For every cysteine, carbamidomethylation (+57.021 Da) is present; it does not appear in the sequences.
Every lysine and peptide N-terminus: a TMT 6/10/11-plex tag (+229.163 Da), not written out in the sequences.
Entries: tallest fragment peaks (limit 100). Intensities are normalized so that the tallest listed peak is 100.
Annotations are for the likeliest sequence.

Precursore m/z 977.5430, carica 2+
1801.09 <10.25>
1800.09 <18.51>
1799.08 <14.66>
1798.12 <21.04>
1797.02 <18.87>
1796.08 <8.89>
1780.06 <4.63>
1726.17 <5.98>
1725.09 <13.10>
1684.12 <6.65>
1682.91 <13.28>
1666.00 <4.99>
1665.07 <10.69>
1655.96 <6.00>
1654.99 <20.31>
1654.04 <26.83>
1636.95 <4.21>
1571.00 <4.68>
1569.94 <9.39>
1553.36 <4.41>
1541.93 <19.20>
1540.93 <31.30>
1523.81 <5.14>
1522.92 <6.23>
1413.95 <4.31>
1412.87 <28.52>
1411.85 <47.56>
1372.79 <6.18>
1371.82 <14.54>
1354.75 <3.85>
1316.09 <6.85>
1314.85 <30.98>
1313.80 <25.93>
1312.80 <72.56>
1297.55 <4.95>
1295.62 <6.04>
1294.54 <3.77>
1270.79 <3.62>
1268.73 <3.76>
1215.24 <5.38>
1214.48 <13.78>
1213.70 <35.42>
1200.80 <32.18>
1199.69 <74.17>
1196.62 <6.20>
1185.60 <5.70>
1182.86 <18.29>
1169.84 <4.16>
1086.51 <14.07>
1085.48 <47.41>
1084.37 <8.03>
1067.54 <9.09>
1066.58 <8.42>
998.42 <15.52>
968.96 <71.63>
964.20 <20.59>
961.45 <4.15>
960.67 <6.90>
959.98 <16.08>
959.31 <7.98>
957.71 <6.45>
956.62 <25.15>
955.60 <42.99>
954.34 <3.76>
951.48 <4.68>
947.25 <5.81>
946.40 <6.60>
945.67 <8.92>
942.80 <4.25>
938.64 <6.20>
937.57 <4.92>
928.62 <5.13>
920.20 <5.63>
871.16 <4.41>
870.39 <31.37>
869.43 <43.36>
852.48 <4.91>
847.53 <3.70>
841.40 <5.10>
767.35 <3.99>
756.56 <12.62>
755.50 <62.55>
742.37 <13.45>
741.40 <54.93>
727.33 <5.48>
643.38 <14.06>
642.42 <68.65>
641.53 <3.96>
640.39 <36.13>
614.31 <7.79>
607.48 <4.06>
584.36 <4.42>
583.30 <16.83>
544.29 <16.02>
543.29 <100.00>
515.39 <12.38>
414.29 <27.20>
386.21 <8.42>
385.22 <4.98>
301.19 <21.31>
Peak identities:
301.19,b1+
385.22,y3+
386.21,a2+
414.29,b2+
515.39,a3+
543.29,b3+
544.29,b3+ isotope
583.30,y5+
584.36,y5+ isotope
614.31,a4+
640.39,y6+
641.53,y6+ isotope
642.42,b4+
643.38,b4+ isotope
741.40,y7+
742.37,y7+ isotope
755.50,b5+
756.56,b5+ isotope
841.40,a6+
869.43,b6+
928.62,a7+
938.64,b7-H2O+
968.96,parent-H2O++
998.42,y9+
1066.58,b8-H2O+
1067.54,b8-NH3+ or y10-H2O+
1085.48,y10+
1086.51,y10+ isotope
1185.60,a9+
1196.62,b9-NH3+
1199.69,y11+
1200.80,y11+ isotope
1213.70,b9+
1295.62,y12-NH3+
1297.55,b10-NH3+
1312.80,y12+
1313.80,y12+ isotope
1314.85,b10+
1354.75,b11-NH3+
1371.82,b11+
1372.79,b11+ isotope
1411.85,y13+
1412.87,y13+ isotope
1522.92,y14-H2O+
1540.93,y14+
1541.93,y14+ isotope
1569.94,b13+
1571.00,b13+ isotope
1636.95,y15-NH3+
1654.04,y15+
1654.99,y15+ isotope
1665.07,b14-H2O+
1682.91,b14+
1780.06,b15+
Leading candidate: ALEVLNSQETGPTLPR (prob. 99%)
Mods: only the fixed ones; Formula: C82[13C]4H145N22[15N]O28; Theoretical neutral mass: 1953.0734 Da; Matched intensity: 74%; Backbone bonds with an ion: 13 of 15; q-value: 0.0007; Protein: Protein enabled homolog (ENAH, Q8N8S7); Position in protein: 107-122; Protein's organism: Homo sapiens; Neutral mass: 1953.071 Da; Termini: one end was not made by the enzyme; Residues the ladder does not order: Q8-E9, P12-T13

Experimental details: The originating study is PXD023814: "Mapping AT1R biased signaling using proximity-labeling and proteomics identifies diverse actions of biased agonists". Organism of origin: Homo sapiens. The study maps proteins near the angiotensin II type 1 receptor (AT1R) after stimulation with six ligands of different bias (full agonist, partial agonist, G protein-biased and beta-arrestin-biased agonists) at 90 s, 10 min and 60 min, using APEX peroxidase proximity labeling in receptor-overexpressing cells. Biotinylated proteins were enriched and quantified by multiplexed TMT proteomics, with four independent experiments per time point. Recorded for this sample: material: cells (streptavidin-enriched proximity-labeled proteins); genotype: doxycycline-inducible AT1R-APEX overexpression; extract: biotin-streptavidin enrichment; method: TMT multiplexed labeling, Orbitrap. For digestion, trypsin was used. Fragmentation type: CID. Fragment masses are of low resolution, good to about 0.5 m/z.